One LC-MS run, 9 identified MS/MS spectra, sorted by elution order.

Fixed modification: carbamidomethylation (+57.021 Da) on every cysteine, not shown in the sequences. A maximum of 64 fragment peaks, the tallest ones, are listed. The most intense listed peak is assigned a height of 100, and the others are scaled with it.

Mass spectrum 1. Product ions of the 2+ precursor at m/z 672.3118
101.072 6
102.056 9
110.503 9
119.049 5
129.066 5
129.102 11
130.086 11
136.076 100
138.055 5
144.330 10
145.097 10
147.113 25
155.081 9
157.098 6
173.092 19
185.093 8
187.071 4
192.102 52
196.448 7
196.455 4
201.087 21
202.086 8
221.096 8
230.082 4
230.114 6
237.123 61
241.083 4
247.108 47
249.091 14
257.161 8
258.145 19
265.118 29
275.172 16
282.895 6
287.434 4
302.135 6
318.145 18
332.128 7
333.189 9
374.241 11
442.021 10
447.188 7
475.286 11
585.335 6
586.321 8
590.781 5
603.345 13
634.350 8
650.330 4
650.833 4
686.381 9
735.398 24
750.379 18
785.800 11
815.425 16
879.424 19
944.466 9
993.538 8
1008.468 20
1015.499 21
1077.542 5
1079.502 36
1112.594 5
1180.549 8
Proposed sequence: YTAEEM(ox)QTVQK
Est. probability: 0.99
Modified residues: oxidation on M6; Formula: C56H90N14O22S; Measured neutral mass: 1342.609 Da
Peak annotations:
101.072 6 imm. Q
102.056 9 imm. E
110.503 9 unassigned
119.049 5 unassigned
129.066 5 unassigned
129.102 11 y1-H2O
130.086 11 y1-NH3
136.076 100 imm. Y
138.055 5 unassigned
144.330 10 unassigned
145.097 10 internal TA-CO
147.113 25 y1
155.081 9 internal TA-H2O
157.098 6 unassigned
173.092 19 internal TA
185.093 8 unassigned
187.071 4 unassigned
192.102 52 unassigned
196.448 7 unassigned
196.455 4 unassigned
201.087 21 internal AE
202.086 8 unassigned
221.096 8 unassigned
230.082 4 unassigned
230.114 6 internal QT
237.123 61 a2
241.083 4 unassigned
247.108 47 b2-H2O
249.091 14 unassigned
257.161 8 y2-H2O
258.145 19 y2-NH3
265.118 29 b2
275.172 16 y2
282.895 6 unassigned
287.434 4 unassigned
302.135 6 internal TAE
318.145 18 b3-H2O
332.128 7 unassigned
333.189 9 unassigned
374.241 11 y3
442.021 10 unassigned
447.188 7 b4-H2O
475.286 11 y4
585.335 6 y5-H2O
586.321 8 y5-NH3
590.781 5 y10 2+
603.345 13 y5
634.350 8 unassigned
650.330 4 unassigned
650.833 4 unassigned
686.381 9 y6-CH4SO
735.398 24 unassigned
750.379 18 y6
785.800 11 unassigned
815.425 16 y7-CH4SO
879.424 19 y7
944.466 9 y8-CH4SO
993.538 8 unassigned
1008.468 20 y8
1015.499 21 y9-CH4SO
1077.542 5 unassigned
1079.502 36 y9
1112.594 5 unassigned
1180.549 8 y10

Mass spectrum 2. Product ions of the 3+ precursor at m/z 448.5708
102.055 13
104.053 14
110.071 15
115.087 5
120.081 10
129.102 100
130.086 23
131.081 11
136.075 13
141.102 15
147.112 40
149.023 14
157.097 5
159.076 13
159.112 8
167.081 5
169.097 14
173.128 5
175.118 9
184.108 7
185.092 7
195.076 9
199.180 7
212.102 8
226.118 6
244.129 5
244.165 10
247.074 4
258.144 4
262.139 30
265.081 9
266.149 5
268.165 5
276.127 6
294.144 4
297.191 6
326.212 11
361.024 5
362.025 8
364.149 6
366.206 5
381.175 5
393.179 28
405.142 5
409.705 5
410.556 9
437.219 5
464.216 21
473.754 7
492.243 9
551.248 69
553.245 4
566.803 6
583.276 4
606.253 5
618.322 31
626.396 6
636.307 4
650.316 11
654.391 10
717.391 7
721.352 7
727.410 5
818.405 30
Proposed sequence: NPSVKPAVSAMDK
Est. probability: 0.99
Modified residues: none; Formula: C57H98N16O19S; Measured neutral mass: 1342.691 Da
Peak annotations:
102.055 13 unassigned
104.053 14 imm. M
110.071 15 unassigned
115.087 5 unassigned
120.081 10 unassigned
129.102 100 y1-H2O
130.086 23 y1-NH3
131.081 11 internal SA-CO
136.075 13 unassigned
141.102 15 internal PA-CO
147.112 40 y1
149.023 14 unassigned
157.097 5 internal PS-CO
159.076 13 internal SA
159.112 8 unassigned
167.081 5 internal PS-H2O
169.097 14 internal PA
173.128 5 unassigned
175.118 9 unassigned
184.108 7 a2
185.092 7 internal PS
195.076 9 b2-NH3
199.180 7 unassigned
212.102 8 b2
226.118 6 unassigned
244.129 5 y2-H2O
244.165 10 unassigned
247.074 4 internal MD
258.144 4 internal AVS
262.139 30 y2
265.081 9 unassigned
266.149 5 unassigned
268.165 5 internal PAV
276.127 6 y5 2+
294.144 4 unassigned
297.191 6 internal KPA
326.212 11 unassigned
361.024 5 unassigned
362.025 8 unassigned
364.149 6 unassigned
366.206 5 unassigned
381.175 5 b4-NH3
393.179 28 y3
405.142 5 internal SAMD
409.705 5 y8 2+
410.556 9 y12 3+
437.219 5 unassigned
464.216 21 y4
473.754 7 y9 2+
492.243 9 unassigned
551.248 69 y5
553.245 4 unassigned
566.803 6 y11 2+
583.276 4 unassigned
606.253 5 unassigned
618.322 31 unassigned
626.396 6 unassigned
636.307 4 unassigned
650.316 11 y6
654.391 10 unassigned
717.391 7 unassigned
721.352 7 y7
727.410 5 unassigned
818.405 30 y8

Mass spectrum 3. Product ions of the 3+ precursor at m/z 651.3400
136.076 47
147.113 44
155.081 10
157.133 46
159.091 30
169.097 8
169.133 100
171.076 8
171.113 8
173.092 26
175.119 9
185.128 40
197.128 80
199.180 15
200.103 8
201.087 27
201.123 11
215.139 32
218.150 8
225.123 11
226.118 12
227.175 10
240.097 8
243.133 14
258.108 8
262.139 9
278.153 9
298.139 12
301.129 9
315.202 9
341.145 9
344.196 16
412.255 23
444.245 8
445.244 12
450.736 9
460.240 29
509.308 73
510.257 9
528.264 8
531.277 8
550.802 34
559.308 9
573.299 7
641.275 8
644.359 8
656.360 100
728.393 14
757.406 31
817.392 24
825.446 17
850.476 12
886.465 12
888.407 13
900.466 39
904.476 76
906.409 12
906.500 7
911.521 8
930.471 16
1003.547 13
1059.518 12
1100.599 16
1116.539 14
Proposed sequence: DDGKLEFTPVNGAVPPPAK
Est. probability: 0.90
Modified residues: none; Formula: C88H138N22O28; Measured neutral mass: 1950.998 Da
Peak annotations:
136.076 47 unassigned
147.113 44 y1
155.081 10 unassigned
157.133 46 unassigned
159.091 30 unassigned
169.097 8 unassigned
169.133 100 unassigned
171.076 8 unassigned
171.113 8 unassigned
173.092 26 unassigned
175.119 9 unassigned
185.128 40 unassigned
197.128 80 unassigned
199.180 15 unassigned
200.103 8 unassigned
201.087 27 unassigned
201.123 11 y2-NH3
215.139 32 unassigned
218.150 8 y2
225.123 11 unassigned
226.118 12 unassigned
227.175 10 unassigned
240.097 8 unassigned
243.133 14 unassigned
258.108 8 unassigned
262.139 9 unassigned
278.153 9 unassigned
298.139 12 unassigned
301.129 9 unassigned
315.202 9 y3
341.145 9 unassigned
344.196 16 unassigned
412.255 23 y4
444.245 8 unassigned
445.244 12 unassigned
450.736 9 unassigned
460.240 29 unassigned
509.308 73 y5
510.257 9 unassigned
528.264 8 unassigned
531.277 8 unassigned
550.802 34 unassigned
559.308 9 unassigned
573.299 7 unassigned
641.275 8 b6-NH3
644.359 8 unassigned
656.360 100 unassigned
728.393 14 unassigned
757.406 31 unassigned
817.392 24 unassigned
825.446 17 unassigned
850.476 12 y9
886.465 12 unassigned
888.407 13 b8-H2O
900.466 39 unassigned
904.476 76 unassigned
906.409 12 unassigned
906.500 7 unassigned
911.521 8 unassigned
930.471 16 unassigned
1003.547 13 unassigned
1059.518 12 unassigned
1100.599 16 unassigned
1116.539 14 unassigned
Probable co-eluting peptide: AEPVFTPPSIDK, 2+, precursor 650.85. Ions: b2 201.087, y2 262.139, b3 298.139, y5 559.308, y6 656.360, y7 757.406, y8 904.476, y9 1003.547, y10 1100.599

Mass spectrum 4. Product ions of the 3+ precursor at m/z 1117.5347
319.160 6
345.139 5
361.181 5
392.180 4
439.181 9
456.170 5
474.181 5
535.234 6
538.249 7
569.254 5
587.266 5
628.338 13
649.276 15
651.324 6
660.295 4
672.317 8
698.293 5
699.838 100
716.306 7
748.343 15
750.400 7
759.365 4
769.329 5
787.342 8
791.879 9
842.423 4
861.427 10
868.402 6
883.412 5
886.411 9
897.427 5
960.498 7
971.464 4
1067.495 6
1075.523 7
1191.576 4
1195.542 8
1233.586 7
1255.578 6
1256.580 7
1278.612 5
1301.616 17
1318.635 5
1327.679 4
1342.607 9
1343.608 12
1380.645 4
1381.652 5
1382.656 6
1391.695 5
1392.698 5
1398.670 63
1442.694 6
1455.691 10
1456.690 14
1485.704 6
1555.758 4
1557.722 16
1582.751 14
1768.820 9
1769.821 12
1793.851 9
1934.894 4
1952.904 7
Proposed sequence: ATGDELEAVAEKIDDPNPSPPEDVIVNSEDGK
Est. probability: 0.99
Modified residues: none; Formula: C141H224N36O58; Measured neutral mass: 3349.582 Da
Peak annotations:
319.160 6 y3
345.139 5 b4
361.181 5 unassigned
392.180 4 unassigned
439.181 9 internal PPED
456.170 5 b5-H2O
474.181 5 b5
535.234 6 y5
538.249 7 internal PPEDV
569.254 5 b6-H2O
587.266 5 b6
628.338 13 unassigned
649.276 15 y6
651.324 6 unassigned
660.295 4 unassigned
672.317 8 unassigned
698.293 5 b7-H2O
699.838 100 y13 2+
716.306 7 b7
748.343 15 y7
750.400 7 unassigned
759.365 4 unassigned
769.329 5 b8-H2O
787.342 8 b8
791.879 9 y15 2+
842.423 4 unassigned
861.427 10 y8
868.402 6 b9-H2O
883.412 5 unassigned
886.411 9 b9
897.427 5 y17 2+
960.498 7 y9
971.464 4 unassigned
1067.495 6 unassigned
1075.523 7 y10
1191.576 4 unassigned
1195.542 8 unassigned
1233.586 7 unassigned
1255.578 6 unassigned
1256.580 7 unassigned
1278.612 5 unassigned
1301.616 17 y12
1318.635 5 unassigned
1327.679 4 b13
1342.607 9 unassigned
1343.608 12 unassigned
1380.645 4 unassigned
1381.652 5 y13-NH3
1382.656 6 y26 2+
1391.695 5 unassigned
1392.698 5 unassigned
1398.670 63 y13
1442.694 6 b14
1455.691 10 unassigned
1456.690 14 unassigned
1485.704 6 y14
1555.758 4 unassigned
1557.722 16 b15
1582.751 14 y15
1768.820 9 b17
1769.821 12 b17 isotope
1793.851 9 y17
1934.894 4 b19-H2O
1952.904 7 b19

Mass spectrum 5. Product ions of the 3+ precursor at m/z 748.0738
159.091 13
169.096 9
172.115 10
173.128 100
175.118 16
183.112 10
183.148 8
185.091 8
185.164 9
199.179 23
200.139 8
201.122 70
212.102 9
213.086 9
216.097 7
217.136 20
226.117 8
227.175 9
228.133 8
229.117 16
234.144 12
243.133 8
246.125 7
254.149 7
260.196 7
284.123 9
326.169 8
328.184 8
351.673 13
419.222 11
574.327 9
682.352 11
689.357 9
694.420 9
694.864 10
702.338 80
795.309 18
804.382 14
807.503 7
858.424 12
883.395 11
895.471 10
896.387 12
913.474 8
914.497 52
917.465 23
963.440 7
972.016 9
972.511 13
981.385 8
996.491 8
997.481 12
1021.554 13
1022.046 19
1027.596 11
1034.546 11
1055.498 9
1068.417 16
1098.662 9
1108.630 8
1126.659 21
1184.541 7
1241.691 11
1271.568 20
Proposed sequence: SIVDPLVRVEIYGVPADNASK
Est. probability: 0.90
Modified residues: none; Formula: C100H164N26O32; Measured neutral mass: 2241.200 Da
Peak annotations:
159.091 13 unassigned
169.096 9 internal PA
172.115 10 unassigned
173.128 100 a2
175.118 16 unassigned
183.112 10 b2-H2O
183.148 8 unassigned
185.091 8 internal DP-CO
185.164 9 unassigned
199.179 23 unassigned
200.139 8 unassigned
201.122 70 b2
212.102 9 unassigned
213.086 9 internal DP
216.097 7 unassigned
217.136 20 unassigned
226.117 8 unassigned
227.175 9 unassigned
228.133 8 unassigned
229.117 16 internal VE
234.144 12 y2
243.133 8 internal EI
246.125 7 unassigned
254.149 7 internal GVP
260.196 7 unassigned
284.123 9 internal PAD
326.169 8 internal DPL
328.184 8 internal IVD
351.673 13 y7 2+
419.222 11 y4
574.327 9 unassigned
682.352 11 unassigned
689.357 9 unassigned
694.420 9 internal PLVRVE
694.864 10 unassigned
702.338 80 y7
795.309 18 unassigned
804.382 14 unassigned
807.503 7 unassigned
858.424 12 y9
883.395 11 unassigned
895.471 10 unassigned
896.387 12 unassigned
913.474 8 unassigned
914.497 52 y17 2+
917.465 23 unassigned
963.440 7 unassigned
972.016 9 y18 2+
972.511 13 y18 2+ isotope
981.385 8 unassigned
996.491 8 unassigned
997.481 12 unassigned
1021.554 13 y19 2+
1022.046 19 unassigned
1027.596 11 unassigned
1034.546 11 unassigned
1055.498 9 unassigned
1068.417 16 unassigned
1098.662 9 unassigned
1108.630 8 b10
1126.659 21 unassigned
1184.541 7 unassigned
1241.691 11 unassigned
1271.568 20 unassigned

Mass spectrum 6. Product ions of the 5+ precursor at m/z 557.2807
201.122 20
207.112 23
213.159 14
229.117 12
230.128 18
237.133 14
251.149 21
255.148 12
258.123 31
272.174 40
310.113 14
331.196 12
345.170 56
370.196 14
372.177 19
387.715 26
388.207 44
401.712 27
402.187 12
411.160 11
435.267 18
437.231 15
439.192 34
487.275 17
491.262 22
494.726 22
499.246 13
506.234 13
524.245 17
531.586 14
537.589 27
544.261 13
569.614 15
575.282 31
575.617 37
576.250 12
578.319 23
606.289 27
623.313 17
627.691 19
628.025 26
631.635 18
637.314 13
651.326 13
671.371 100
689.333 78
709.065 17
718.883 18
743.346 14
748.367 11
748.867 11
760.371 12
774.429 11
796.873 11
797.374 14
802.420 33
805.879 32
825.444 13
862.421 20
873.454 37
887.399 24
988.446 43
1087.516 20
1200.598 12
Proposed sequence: LHHVSDLAWIDGHTLVTGSHDACIK
Est. probability: 0.99
Modified residues: only the fixed ones; Formula: C122H188N36O37S; Measured neutral mass: 2781.367 Da
Peak annotations:
201.122 20 internal VT
207.112 23 unassigned
213.159 14 internal LV
229.117 12 internal DL
230.128 18 internal AW-CO
237.133 14 internal HV
251.149 21 b2
255.148 12 unassigned
258.123 31 internal AW
272.174 40 unassigned
310.113 14 internal DGH
331.196 12 unassigned
345.170 56 b6 2+
370.196 14 b3-H2O
372.177 19 y6 2+
387.715 26 unassigned
388.207 44 b3
401.712 27 b7 2+
402.187 12 unassigned
411.160 11 internal DGHT
435.267 18 unassigned
437.231 15 b8 2+
439.192 34 internal HVSD
487.275 17 b4
491.262 22 y4
494.726 22 y9 2+
499.246 13 y14 3+
506.234 13 unassigned
524.245 17 unassigned
531.586 14 unassigned
537.589 27 y15 3+
544.261 13 y10 2+
569.614 15 unassigned
575.282 31 y16 3+
575.617 37 y16 3+ isotope
576.250 12 unassigned
578.319 23 unassigned
606.289 27 y5
623.313 17 unassigned
627.691 19 unassigned
628.025 26 unassigned
631.635 18 unassigned
637.314 13 y17 3+
651.326 13 y12 2+
671.371 100 unassigned
689.333 78 b6
709.065 17 unassigned
718.883 18 unassigned
743.346 14 y6
748.367 11 y14 2+
748.867 11 y14 2+ isotope
760.371 12 unassigned
774.429 11 unassigned
796.873 11 y15-H2O 2+
797.374 14 y15-H2O 2+ isotope
802.420 33 b7
805.879 32 y15 2+
825.444 13 unassigned
862.421 20 y16 2+
873.454 37 b8
887.399 24 y8
988.446 43 y9
1087.516 20 y10
1200.598 12 y11

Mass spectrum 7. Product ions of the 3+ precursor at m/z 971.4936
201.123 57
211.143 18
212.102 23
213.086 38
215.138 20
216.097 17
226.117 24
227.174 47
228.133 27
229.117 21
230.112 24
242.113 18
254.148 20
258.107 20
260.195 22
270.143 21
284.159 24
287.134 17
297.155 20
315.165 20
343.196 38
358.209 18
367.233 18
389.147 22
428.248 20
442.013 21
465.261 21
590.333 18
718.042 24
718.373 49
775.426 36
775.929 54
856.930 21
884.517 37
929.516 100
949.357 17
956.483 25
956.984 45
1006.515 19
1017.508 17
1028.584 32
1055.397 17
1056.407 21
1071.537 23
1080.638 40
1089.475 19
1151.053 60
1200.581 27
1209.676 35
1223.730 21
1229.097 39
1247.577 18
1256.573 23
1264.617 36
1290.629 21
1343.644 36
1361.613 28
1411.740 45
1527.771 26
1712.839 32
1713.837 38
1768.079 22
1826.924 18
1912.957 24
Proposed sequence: ILSAAGVCEVSLWDSDEPVPREELLK
Est. probability: 0.99
Modified residues: only the fixed ones; Formula: C128H206N32O43S; Measured neutral mass: 2911.459 Da
Peak annotations:
201.123 57 unassigned
211.143 18 unassigned
212.102 23 internal SAA-H2O
213.086 38 unassigned
215.138 20 unassigned
216.097 17 unassigned
226.117 24 unassigned
227.174 47 b2
228.133 27 internal AGV
229.117 21 unassigned
230.112 24 internal SAA
242.113 18 unassigned
254.148 20 unassigned
258.107 20 unassigned
260.195 22 y2
270.143 21 unassigned
284.159 24 unassigned
287.134 17 internal SAAG
297.155 20 unassigned
315.165 20 unassigned
343.196 38 internal LSAA
358.209 18 unassigned
367.233 18 b4-H2O
389.147 22 internal VCE
428.248 20 unassigned
442.013 21 unassigned
465.261 21 unassigned
590.333 18 unassigned
718.042 24 unassigned
718.373 49 unassigned
775.426 36 unassigned
775.929 54 unassigned
856.930 21 y14 2+
884.517 37 y7
929.516 100 unassigned
949.357 17 unassigned
956.483 25 unassigned
956.984 45 y16 2+
1006.515 19 y17 2+
1017.508 17 unassigned
1028.584 32 unassigned
1055.397 17 unassigned
1056.407 21 unassigned
1071.537 23 unassigned
1080.638 40 y9
1089.475 19 unassigned
1151.053 60 y19 2+
1200.581 27 y20 2+
1209.676 35 y10
1223.730 21 unassigned
1229.097 39 y21 2+
1247.577 18 unassigned
1256.573 23 unassigned
1264.617 36 y22 2+
1290.629 21 unassigned
1343.644 36 y24 2+
1361.613 28 unassigned
1411.740 45 y12
1527.771 26 unassigned
1712.839 32 y14
1713.837 38 y14 isotope
1768.079 22 unassigned
1826.924 18 unassigned
1912.957 24 y16

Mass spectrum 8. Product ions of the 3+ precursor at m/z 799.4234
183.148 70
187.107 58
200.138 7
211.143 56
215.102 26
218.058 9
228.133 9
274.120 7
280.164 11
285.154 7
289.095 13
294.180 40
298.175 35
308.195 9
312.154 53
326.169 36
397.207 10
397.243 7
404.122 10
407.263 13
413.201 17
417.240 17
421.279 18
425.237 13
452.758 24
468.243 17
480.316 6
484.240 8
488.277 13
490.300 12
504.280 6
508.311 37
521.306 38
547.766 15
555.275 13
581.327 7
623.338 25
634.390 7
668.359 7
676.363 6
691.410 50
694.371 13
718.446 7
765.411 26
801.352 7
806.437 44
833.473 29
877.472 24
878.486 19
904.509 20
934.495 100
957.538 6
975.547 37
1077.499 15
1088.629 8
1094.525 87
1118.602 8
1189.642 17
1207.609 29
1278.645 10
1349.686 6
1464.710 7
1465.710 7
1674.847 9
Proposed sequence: DVPLPISPIDAALCGADGINLFK
Est. probability: 0.99
Modified residues: only the fixed ones; Formula: C108H174N26O33S; Measured neutral mass: 2395.248 Da
Peak annotations:
183.148 70 internal PL-CO
187.107 58 a2
200.138 7 internal IN-CO
211.143 56 internal PL
215.102 26 b2
218.058 9 internal CG
228.133 9 internal IN
274.120 7 internal LC
280.164 11 internal PIS-H2O
285.154 7 internal GIN
289.095 13 internal CGA
294.180 40 y2
298.175 35 internal PIS
308.195 9 internal PLP
312.154 53 b3
326.169 36 internal PID
397.207 10 internal PIDA
397.243 7 a4
404.122 10 internal CGAD
407.263 13 y3
413.201 17 internal SPID
417.240 17 unassigned
421.279 18 internal PLPI
425.237 13 b4
452.758 24 unassigned
468.243 17 internal PIDAA
480.316 6 unassigned
484.240 8 unassigned
488.277 13 unassigned
490.300 12 unassigned
504.280 6 b5-H2O
508.311 37 internal PLPIS
521.306 38 y4
547.766 15 y10 2+
555.275 13 unassigned
581.327 7 internal PIDAAL
623.338 25 internal PISPID
634.390 7 y5
668.359 7 unassigned
676.363 6 unassigned
691.410 50 y6
694.371 13 unassigned
718.446 7 unassigned
765.411 26 unassigned
801.352 7 unassigned
806.437 44 y7
833.473 29 unassigned
877.472 24 y8
878.486 19 unassigned
904.509 20 unassigned
934.495 100 y9
957.538 6 unassigned
975.547 37 unassigned
1077.499 15 y10-NH3
1088.629 8 unassigned
1094.525 87 y10
1118.602 8 b11
1189.642 17 b12
1207.609 29 y11
1278.645 10 y12
1349.686 6 y13
1464.710 7 y14
1465.710 7 y14 isotope
1674.847 9 y16

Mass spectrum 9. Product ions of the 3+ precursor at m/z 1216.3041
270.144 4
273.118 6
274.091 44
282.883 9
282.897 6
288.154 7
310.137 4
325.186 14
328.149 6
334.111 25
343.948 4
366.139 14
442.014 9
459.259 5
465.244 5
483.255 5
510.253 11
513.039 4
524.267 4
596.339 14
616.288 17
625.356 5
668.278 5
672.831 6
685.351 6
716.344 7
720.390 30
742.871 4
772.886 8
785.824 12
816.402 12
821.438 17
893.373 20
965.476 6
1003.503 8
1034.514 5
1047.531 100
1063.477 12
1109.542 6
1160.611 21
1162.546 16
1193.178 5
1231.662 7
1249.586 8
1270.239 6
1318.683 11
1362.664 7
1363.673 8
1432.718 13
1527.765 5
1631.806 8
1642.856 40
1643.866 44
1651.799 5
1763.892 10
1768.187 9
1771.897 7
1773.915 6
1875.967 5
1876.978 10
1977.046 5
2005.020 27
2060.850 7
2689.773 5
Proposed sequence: FPDRDFDGLVSISLSLLEPINSALPETPIFTDK
Est. probability: 0.90
Modified residues: none; Formula: C167H260N38O53; Measured neutral mass: 3645.890 Da
Peak annotations:
270.144 4 internal SIS-H2O
273.118 6 internal NSA
274.091 44 unassigned
282.883 9 unassigned
282.897 6 unassigned
288.154 7 internal SIS
310.137 4 internal PET-H2O
325.186 14 internal PIN
328.149 6 internal PET
334.111 25 unassigned
343.948 4 unassigned
366.139 14 unassigned
442.014 9 unassigned
459.259 5 internal TPIF
465.244 5 unassigned
483.255 5 internal PINSA
510.253 11 y4
513.039 4 unassigned
524.267 4 y9 2+
596.339 14 internal PINSAL
616.288 17 b11-H2O 2+
625.356 5 unassigned
668.278 5 unassigned
672.831 6 b12-H2O 2+
685.351 6 internal PETPIF
716.344 7 b13-H2O 2+
720.390 30 y6
742.871 4 unassigned
772.886 8 b14-H2O 2+
785.824 12 unassigned
816.402 12 b15-H2O 2+
821.438 17 y7
893.373 20 b7
965.476 6 unassigned
1003.503 8 unassigned
1034.514 5 unassigned
1047.531 100 y9
1063.477 12 b9
1109.542 6 unassigned
1160.611 21 y10
1162.546 16 b10
1193.178 5 unassigned
1231.662 7 y11
1249.586 8 b11
1270.239 6 unassigned
1318.683 11 y12
1362.664 7 b12
1363.673 8 b12 isotope
1432.718 13 y13
1527.765 5 unassigned
1631.806 8 b15-H2O
1642.856 40 y15
1643.866 44 y15 isotope
1651.799 5 unassigned
1763.892 10 unassigned
1768.187 9 unassigned
1771.897 7 y16
1773.915 6 unassigned
1875.967 5 b17
1876.978 10 b17 isotope
1977.046 5 unassigned
2005.020 27 b18
2060.850 7 unassigned
2689.773 5 unassigned

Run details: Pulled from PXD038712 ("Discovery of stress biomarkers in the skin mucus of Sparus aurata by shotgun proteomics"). Organism of origin: Sparus aurata. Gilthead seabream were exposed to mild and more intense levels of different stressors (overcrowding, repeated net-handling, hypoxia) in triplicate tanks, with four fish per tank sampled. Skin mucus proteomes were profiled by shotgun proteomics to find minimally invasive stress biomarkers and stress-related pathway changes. The sample: material: skin mucus; treatment: hypoxia. The peptides come from proteins digested with trypsin. The measurements were made on Q Exactive.